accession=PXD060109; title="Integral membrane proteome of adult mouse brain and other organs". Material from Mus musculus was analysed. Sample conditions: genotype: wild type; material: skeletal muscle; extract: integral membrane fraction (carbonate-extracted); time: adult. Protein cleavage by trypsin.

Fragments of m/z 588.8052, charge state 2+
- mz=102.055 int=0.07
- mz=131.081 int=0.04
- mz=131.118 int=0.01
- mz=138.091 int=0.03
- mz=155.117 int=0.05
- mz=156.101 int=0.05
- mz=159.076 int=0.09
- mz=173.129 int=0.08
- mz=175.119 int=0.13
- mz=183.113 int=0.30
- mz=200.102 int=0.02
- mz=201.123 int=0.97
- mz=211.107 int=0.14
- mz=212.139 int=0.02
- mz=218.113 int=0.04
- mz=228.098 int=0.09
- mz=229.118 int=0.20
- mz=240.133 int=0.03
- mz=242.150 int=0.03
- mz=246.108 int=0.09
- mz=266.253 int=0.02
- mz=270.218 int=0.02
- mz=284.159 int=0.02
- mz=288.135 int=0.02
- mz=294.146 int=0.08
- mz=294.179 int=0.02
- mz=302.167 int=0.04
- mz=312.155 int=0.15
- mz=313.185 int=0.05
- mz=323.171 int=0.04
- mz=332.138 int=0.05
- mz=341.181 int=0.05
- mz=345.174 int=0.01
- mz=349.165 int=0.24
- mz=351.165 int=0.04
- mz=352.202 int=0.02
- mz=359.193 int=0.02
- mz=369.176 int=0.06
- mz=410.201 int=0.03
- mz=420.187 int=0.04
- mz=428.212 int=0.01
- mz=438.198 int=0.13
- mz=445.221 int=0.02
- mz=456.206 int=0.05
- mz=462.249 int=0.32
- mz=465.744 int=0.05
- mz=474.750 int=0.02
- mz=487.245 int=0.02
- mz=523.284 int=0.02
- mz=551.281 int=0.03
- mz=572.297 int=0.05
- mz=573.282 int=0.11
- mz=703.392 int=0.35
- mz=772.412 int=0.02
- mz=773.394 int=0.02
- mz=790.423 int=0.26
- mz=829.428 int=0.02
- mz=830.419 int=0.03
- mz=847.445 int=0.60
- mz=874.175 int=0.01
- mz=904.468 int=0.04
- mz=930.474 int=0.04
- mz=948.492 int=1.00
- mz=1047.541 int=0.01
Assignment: EVTGSIQLC[+71.0371]R (prob. 90%)
Precursor mass error: -0.9 ppm
Matched intensity: 81%
Backbone bonds with an ion: 7 of 9
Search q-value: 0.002
Protein match: Sarcoplasmic/endoplasmic reticulum calcium ATPase 1 (Atp2a1, Q8R429)
Taxon: Mus musculus
Observed mass: 1175.596 Da
Fragment matches: [(948.49, "y8"), (201.12, "a2"), (847.45, "y7"), (703.39, "y5"), (462.25, "y3"), (790.42, "y6"), (349.17, "y2"), (229.12, "b2"), (312.16, "b3-H2O"), (211.11, "b2-H2O"), (175.12, "y1"), (573.28, "y4-NH3"), (228.10, "int. TGS-H2O"), (159.08, "int. TG"), (246.11, "int. TGS"), (102.06, "a1"), (369.18, "b4-H2O"), (572.30, "y4-H2O"), (332.14, "y2-NH3"), (456.21, "b5-H2O"), (465.74, "y8-H2O^2+"), (930.47, "y8-H2O"), (131.08, "int. TG-CO"), (302.17, "a3"), (242.15, "int. IQ"), (830.42, "y7-NH3"), (829.43, "y7-H2O"), (474.75, "y8^2+"), (352.20, "y5^2+"), (773.39, "y6-NH3"), (445.22, "y3-NH3"), (359.19, "int. TGSI"), (772.41, "y6-H2O"), (288.14, "int. LC[+71.0371]"), (345.17, "int. VTGS")]